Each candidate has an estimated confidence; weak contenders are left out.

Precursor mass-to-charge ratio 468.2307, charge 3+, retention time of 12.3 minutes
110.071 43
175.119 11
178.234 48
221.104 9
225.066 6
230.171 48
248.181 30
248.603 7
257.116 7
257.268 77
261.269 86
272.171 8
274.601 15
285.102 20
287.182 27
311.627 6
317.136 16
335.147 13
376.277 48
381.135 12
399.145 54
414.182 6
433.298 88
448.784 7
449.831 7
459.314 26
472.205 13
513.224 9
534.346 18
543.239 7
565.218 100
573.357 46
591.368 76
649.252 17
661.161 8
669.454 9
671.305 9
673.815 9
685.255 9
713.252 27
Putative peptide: HM(+15.99)NPC(+57.02)GVGTGK(+229.16), probability 0.98
Share of listed intensity explained: 53%
Bond coverage: 8 of 10
Source protein: Bifunctional purine biosynthesis protein PurH (purH, P12048)
Location: 275-285
Ions assigned:
immonium H	110.071
b(2)-CH4SO+	221.104
tag ion	230.171
b(4)++	248.603
b(2)+	285.102
y(4)-H2O++	287.182
b(3)-CH4SO+	335.147
y(1)+	376.277
b(3)-H2O+	381.135
b(3)+	399.145
int PC(+57.02)GV	414.182
y(2)+	433.298
y(3)+	534.346
y(4)-H2O+	573.357
y(4)+	591.368
b(6)-CH4SO+	649.252
a(6)+	685.255
b(6)+	713.252

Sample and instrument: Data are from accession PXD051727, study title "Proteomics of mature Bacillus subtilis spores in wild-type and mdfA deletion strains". In terms of species, the sample is from Bacillus subtilis PY79. Recorded for this sample: strain: PY79; material: mature spores; extract: high pH reversed-phase peptide fraction; fraction: 3. Digest: trypsin. The instrument used was Orbitrap Fusion.